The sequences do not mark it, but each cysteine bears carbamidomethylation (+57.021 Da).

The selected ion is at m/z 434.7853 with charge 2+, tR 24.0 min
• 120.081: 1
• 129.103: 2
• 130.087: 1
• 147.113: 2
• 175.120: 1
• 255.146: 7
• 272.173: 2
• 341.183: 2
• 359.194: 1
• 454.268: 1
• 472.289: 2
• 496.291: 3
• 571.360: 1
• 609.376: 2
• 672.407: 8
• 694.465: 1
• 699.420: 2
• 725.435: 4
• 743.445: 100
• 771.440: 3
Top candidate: RLPELLK [0.90]
Modifications: none
Theoretical neutral mass: 867.5542 Da
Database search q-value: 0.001
Order taken from the database: R1-E4
Identified fragments: 496.29 = b4 | 609.38 = b5 | 147.11 = y1 | 129.10 = y1-H2O | 130.09 = y1-NH3

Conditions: Proteins were cut into peptides with trypsin. Fragmentation: HCD; instrument: Orbitrap Fusion Lumos.